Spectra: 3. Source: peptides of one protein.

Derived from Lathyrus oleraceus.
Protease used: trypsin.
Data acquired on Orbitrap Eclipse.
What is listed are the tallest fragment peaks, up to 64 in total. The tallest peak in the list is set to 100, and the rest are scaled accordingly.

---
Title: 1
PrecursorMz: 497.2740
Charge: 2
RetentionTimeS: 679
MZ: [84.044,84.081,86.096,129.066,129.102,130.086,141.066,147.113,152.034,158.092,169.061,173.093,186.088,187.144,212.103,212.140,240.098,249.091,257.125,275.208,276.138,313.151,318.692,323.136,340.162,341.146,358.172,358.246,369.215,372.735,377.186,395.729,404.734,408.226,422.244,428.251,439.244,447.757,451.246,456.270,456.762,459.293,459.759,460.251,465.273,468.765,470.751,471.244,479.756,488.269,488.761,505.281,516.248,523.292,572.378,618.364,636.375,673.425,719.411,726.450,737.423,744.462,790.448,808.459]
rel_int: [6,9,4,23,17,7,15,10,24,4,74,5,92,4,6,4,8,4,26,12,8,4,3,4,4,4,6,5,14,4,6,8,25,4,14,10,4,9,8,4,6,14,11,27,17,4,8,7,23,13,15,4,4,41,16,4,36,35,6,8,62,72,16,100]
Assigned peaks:
  84.044 immonium Q-NH3
  84.081 immonium K-NH3
  86.096 immonium L/I
  129.102 y1-H2O
  130.086 y1-NH3
  147.113 y1
  158.092 a2
  169.061 b2-NH3
  173.093 internal AT
  186.088 b2
  240.098 b3-NH3
  249.091 internal TM[Oxidation]
  257.125 b3
  275.208 y2
  276.138 internal M[Oxidation]K
  318.692 y5 2+
  340.162 b4-H2O
  341.146 b4-NH3
  358.172 b4
  358.246 y3-CH4SO
  369.215 y6 2+
  372.735 y7-CH4SO 2+
  377.186 internal TM[Oxidation]K
  395.729 y7-H2O 2+
  404.734 y7 2+
  422.244 y3
  459.293 y4-CH4SO
  459.759 y8-H2O 2+
  460.251 y8-NH3 2+
  465.273 p-CH4SO 2+
  468.765 y8 2+
  488.269 p-H2O 2+
  488.761 p-NH3 2+
  505.281 y4-H2O
  523.292 y4
  572.378 y5-CH4SO
  618.364 y5-H2O
  636.375 y5
  673.425 y6-CH4SO
  719.411 y6-H2O
  737.423 y6
  744.462 y7-CH4SO
  790.448 y7-H2O
  808.459 y7
Suggested sequence: GQATLTM[Oxidation]KK
Probability: 99%

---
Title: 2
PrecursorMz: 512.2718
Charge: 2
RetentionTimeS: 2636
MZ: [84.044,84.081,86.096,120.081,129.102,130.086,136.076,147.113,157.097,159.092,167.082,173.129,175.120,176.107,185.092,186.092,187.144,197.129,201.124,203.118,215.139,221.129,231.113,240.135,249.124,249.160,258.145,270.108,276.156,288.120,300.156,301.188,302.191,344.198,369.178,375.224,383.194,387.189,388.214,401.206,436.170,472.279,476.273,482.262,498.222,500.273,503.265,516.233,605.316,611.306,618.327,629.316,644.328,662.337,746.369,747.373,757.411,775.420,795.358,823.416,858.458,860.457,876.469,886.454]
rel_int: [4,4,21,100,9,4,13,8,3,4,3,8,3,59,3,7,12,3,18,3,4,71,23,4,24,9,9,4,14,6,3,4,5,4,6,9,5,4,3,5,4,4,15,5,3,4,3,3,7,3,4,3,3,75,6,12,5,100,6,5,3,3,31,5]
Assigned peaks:
  84.044 immonium E-H2O
  84.081 immonium K-NH3
  86.096 immonium L/I
  120.081 immonium F
  129.102 y1-H2O
  130.086 y1-NH3
  147.113 y1
  173.129 internal TV-CO
  187.144 internal TL-CO
  197.129 internal TL-H2O
  201.124 internal TV
  215.139 internal TL
  221.129 a2
  231.113 b2-H2O
  249.124 b2
  258.145 y2-H2O
  270.108 internal GET-H2O
  276.156 y2
  288.120 internal GET
  300.156 internal LGE
  344.198 b3-H2O
  375.224 y3
  387.189 internal GETV
  388.214 y7 2+
  401.206 internal TLGE
  476.273 y4
  503.265 p-H2O 2+
  605.316 y5
  644.328 y6-H2O
  662.337 y6
  757.411 y7-H2O
  775.420 y7
  858.458 y8-H2O
  876.469 y8
Suggested sequence: FTLGETVEK
Probability: 99%

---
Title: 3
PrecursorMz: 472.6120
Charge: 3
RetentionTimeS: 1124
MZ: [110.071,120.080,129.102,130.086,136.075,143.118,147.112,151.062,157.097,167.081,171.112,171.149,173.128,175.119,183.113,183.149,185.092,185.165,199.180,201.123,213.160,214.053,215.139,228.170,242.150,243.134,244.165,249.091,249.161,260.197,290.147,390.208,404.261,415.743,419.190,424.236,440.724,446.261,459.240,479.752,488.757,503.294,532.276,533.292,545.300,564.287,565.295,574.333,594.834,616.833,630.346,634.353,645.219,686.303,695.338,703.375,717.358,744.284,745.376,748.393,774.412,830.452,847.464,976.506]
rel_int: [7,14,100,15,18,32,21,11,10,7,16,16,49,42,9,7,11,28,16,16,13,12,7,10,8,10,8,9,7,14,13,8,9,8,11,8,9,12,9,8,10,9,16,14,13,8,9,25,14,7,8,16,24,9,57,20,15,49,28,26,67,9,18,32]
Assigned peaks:
  175.119 y1
  228.170 b2
  404.261 y3
  424.236 y7 2+
  479.752 y8-H2O 2+
  488.757 y8 2+
  545.300 y9 2+
  594.834 y10 2+
  634.353 y5
  748.393 y6
  847.464 y7
  976.506 y8
Suggested sequence: VKVIEVNTETKR
Probability: 99%
Probable second peptide in the scan: AVAEALQSR [z=2] - b2 171.112, b3 242.150, y3 390.208, y4 503.294, y5 574.333, y6 703.375, y7 774.412

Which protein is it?
Elongation factor Ts, mitochondrial (EFTS, A0A9D4YQ80, Pisum sativum).

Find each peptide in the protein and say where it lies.
VKVIEVNTETKR (197-208), GQATLTMKK (315-323), FTLGETVEK (1030-1038).

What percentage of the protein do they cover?
30 of 1044 residues covered (3%).